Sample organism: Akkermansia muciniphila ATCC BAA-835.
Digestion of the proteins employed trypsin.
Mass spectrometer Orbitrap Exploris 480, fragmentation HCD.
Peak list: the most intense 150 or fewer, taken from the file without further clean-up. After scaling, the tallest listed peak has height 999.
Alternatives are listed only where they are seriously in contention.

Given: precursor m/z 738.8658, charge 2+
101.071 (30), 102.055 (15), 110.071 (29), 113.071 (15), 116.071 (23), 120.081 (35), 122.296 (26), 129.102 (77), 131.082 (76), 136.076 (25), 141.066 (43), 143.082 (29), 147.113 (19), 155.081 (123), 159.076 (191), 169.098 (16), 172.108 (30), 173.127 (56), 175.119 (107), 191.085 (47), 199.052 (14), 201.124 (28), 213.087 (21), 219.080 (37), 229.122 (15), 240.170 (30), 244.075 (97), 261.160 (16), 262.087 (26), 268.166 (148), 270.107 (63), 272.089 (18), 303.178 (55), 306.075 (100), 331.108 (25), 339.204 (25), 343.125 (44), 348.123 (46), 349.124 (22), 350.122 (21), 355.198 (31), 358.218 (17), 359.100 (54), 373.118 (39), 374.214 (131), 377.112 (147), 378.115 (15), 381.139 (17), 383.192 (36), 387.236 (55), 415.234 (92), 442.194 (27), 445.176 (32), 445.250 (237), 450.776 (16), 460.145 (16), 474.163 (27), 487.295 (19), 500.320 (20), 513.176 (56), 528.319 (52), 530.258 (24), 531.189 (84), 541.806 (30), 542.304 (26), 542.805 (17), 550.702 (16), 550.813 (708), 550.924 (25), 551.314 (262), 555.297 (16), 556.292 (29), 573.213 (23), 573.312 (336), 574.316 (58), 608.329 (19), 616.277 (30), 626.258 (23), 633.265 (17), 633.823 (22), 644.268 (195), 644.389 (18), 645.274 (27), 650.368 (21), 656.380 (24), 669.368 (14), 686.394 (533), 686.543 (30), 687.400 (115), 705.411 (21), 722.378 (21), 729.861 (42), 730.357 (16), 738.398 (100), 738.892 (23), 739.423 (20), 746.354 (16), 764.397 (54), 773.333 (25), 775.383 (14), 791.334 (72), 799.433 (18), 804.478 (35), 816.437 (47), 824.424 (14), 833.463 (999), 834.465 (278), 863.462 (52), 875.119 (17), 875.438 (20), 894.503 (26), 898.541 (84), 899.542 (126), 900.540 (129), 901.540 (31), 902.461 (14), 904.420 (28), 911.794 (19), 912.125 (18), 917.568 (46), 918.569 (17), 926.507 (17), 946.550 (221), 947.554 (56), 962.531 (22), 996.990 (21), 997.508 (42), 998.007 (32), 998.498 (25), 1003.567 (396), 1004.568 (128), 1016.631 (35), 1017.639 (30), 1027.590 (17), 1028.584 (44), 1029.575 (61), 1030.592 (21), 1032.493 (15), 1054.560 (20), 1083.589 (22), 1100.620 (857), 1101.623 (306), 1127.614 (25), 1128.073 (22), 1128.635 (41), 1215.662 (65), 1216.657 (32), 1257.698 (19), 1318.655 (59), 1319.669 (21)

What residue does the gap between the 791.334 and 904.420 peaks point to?
The gap equals 113.086 and corresponds to leucine or isoleucine (L/I), which has a residue mass of 113.084.

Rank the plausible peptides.
ASCDPGLFLQAAQR, confident, 99%

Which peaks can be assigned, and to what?
y1 = 175.119; y2 = 303.178; y3 = 374.214; y4 = 445.250; y5 = 573.312; y6 = 686.394; y7 = 833.463; y8 = 946.550; y9 = 1003.567; y10 = 1100.620; y10++ = 550.813; y11 = 1215.662; y11++ = 608.329; y12 = 1318.655; b2 = 159.076; b3 = 262.087; b4 = 377.112; b5 = 474.163; b6 = 531.189; b7 = 644.268; b8 = 791.334; b9 = 904.420; b10 = 1032.493; y5-NH3 = 556.292; y6-NH3 = 669.368; y7-NH3 = 816.437; y10-NH3 = 1083.589; b2-H2O = 141.066; b3-H2O = 244.075; b4-H2O = 359.100; b6-H2O = 513.176; b7-H2O = 626.258; b8-H2O = 773.333; a2 = 131.082; a7 = 616.277; prec-H2O++ = 729.861; int. AA = 143.082; int. PG = 155.081; int. DP = 213.087; int. LF = 261.160; int. PGL = 268.166; int. DPG = 270.107; int. SCD = 306.075; int. CDPG = 373.118; int. DPGL = 383.192; int. PGLF = 415.234; int. PGLFL = 528.319; int. PGLFLQ = 656.380; imm Q = 101.071; imm F = 120.081; b4 iso1 = 378.115; y10++ iso1 = 551.314; y5 iso1 = 574.316; b7 iso1 = 645.274; y6 iso1 = 687.400; prec-H2O++ iso1 = 730.357; y7 iso1 = 834.465; y8 iso1 = 947.554; y9 iso1 = 1004.568; y10 iso1 = 1101.623; y11 iso1 = 1216.657; y12 iso1 = 1319.669
Apparently also in the isolation window: SGDTVVLVTVVSATK/2 at m/z 738.42, with y1 = 147.113; y7 = 705.411; y8 = 804.478; y9 = 917.568; y10 = 1016.631